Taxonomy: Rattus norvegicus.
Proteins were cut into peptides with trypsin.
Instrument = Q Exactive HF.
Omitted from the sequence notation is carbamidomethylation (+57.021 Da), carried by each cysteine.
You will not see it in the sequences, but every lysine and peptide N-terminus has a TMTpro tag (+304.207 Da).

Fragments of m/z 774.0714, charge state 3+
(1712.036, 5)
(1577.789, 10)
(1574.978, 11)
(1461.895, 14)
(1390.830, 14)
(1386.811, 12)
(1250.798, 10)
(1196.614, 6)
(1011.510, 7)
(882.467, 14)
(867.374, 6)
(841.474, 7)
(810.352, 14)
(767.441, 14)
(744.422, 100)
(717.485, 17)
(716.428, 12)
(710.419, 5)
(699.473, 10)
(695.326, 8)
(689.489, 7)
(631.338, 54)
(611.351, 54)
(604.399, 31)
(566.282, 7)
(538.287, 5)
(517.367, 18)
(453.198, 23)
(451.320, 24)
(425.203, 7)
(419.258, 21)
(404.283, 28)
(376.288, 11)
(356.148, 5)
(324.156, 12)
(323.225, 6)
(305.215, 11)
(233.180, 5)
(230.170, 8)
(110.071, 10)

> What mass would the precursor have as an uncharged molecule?
Subtract 1.00728 from the m/z and multiply the result by 3: 2319.192 Da.

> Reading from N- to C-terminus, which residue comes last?
Residue: lysine (K).

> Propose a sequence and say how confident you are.
NPDLPPEELEDGVCK
Conf.: 99%

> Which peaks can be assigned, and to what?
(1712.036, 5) n/a
(1577.789, 10) n/a
(1574.978, 11) n/a
(1461.895, 14) n/a
(1390.830, 14) n/a
(1386.811, 12) n/a
(1250.798, 10) n/a
(1196.614, 6) b8
(1011.510, 7) y6
(882.467, 14) y5
(867.374, 6) n/a
(841.474, 7) b5
(810.352, 14) n/a
(767.441, 14) y4
(744.422, 100) b4
(717.485, 17) n/a
(716.428, 12) a4
(710.419, 5) y3
(699.473, 10) n/a
(695.326, 8) int(PPEELE)
(689.489, 7) n/a
(631.338, 54) b3
(611.351, 54) y2
(604.399, 31) n/a
(566.282, 7) int(PPEEL)
(538.287, 5) n/a
(517.367, 18) n/a
(453.198, 23) int(PPEE)
(451.320, 24) y1
(425.203, 7) n/a
(419.258, 21) b1
(404.283, 28) n/a
(376.288, 11) n/a
(356.148, 5) int(PEE)
(324.156, 12) int(PPE)
(323.225, 6) n/a
(305.215, 11) whole tag
(233.180, 5) n/a
(230.170, 8) n/a
(110.071, 10) n/a

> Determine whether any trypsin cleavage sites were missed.
The peptide contains none.

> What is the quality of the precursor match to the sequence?
m/z (calc) = 774.0711; error = +0.4 ppm.

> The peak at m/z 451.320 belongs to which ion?
m/z: 451.320 | Ion: y1 | Description: the last residue (K), charge 1+

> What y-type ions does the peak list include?
y1, y2, y3, y4, y5 and y6.